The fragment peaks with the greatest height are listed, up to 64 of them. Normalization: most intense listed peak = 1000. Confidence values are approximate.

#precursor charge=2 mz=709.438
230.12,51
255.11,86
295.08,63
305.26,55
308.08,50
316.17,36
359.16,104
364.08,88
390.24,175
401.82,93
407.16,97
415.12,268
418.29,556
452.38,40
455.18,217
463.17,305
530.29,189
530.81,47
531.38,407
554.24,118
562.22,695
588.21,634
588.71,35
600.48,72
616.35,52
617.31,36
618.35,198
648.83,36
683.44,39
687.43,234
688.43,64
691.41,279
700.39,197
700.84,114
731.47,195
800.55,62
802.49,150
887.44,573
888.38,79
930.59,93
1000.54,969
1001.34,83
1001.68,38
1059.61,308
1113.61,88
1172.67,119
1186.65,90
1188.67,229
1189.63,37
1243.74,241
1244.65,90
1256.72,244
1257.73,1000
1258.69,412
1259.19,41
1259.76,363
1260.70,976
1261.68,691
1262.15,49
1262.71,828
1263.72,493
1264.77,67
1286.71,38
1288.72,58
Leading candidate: [+304.2071]-LISIAQELAR - 99%
PTMs: a TMTpro tag on the N-terminus
Chemical formula: C57[13C]7H113N15[15N]2O18
Theoretical neutral mass: 1416.8625 Da
Explained intensity: 35%
Backbone bonds with an ion: 9 of 9
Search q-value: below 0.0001
From protein: proline dehydrogenase (KY5_5679, A0A291QGP9)
Location: 231-240
Protein's organism: Streptomyces formicae
Order taken from the database: none
Assignments: {"1000.54": "y9", "887.44": "y8", "418.29": "b1", "531.38": "b2", "1059.61": "b7", "1243.74": "b9", "687.43": "y6", "618.35": "b3", "700.39": "precursor-H2O++", "731.47": "b4", "390.24": "a1", "802.49": "b5", "1172.67": "b8", "359.16": "y3", "930.59": "b6", "1244.65": "b9 13C", "1001.34": "y9 13C", "888.38": "y8 13C", "600.48": "b3-H2O", "688.43": "y6 13C", "800.55": "y7", "616.35": "y5"}

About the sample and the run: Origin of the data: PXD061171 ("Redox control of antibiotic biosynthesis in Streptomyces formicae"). Taxonomy: Streptomyces formicae. Sample details: material: whole-cell biomass; medium: SFM agar; time: 5 days growth. For digestion, trypsin was used. Instrument: Orbitrap Eclipse, CID. Low-resolution MS/MS; allow 0.5 m/z on fragment masses.